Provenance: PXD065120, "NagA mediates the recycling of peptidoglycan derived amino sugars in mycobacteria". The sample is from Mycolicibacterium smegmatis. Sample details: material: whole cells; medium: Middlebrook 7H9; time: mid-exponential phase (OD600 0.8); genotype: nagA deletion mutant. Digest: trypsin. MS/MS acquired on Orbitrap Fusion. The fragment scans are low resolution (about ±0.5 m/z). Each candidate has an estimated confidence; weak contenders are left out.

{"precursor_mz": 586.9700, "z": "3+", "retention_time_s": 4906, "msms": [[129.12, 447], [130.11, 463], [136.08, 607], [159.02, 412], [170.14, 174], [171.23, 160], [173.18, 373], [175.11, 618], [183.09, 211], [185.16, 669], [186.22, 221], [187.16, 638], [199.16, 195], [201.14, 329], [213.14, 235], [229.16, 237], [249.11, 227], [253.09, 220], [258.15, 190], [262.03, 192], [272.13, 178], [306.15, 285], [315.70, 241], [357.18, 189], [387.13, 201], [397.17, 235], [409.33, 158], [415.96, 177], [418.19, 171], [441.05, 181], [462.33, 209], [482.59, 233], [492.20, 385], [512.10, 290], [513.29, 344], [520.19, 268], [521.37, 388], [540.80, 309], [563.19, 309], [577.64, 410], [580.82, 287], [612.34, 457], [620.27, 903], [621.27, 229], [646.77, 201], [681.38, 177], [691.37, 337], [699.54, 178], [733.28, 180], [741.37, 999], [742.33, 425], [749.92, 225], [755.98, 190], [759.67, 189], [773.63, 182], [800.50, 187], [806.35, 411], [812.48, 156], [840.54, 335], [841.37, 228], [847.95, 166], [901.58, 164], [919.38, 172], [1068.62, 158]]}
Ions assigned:
175.11	y1 +R
306.15	y2 +M
492.20	y4 +GE
563.19	y5 +A
620.27	y6 +G
691.37	y7 +A
806.35	y8 +D
919.38	y9 +L
773.63	y14^2
513.29	b4
612.34	b5 +V
741.37	b6 +E
840.54	b7 +V
1068.62	b9 +LD
418.19	y3-NH3
129.12	a1
812.48	a7
159.02	W immonium
621.27	y6+i
742.33	b6+i
841.37	b7+i
Top candidate: RGIWVEVLDAGAGEMR, probability 99%
Modifications: none
Elemental formula: C76H123N23O23S
Calculated mass: 1757.8883 Da
Mass error: -0.1 ppm
Bond coverage: 12 of 15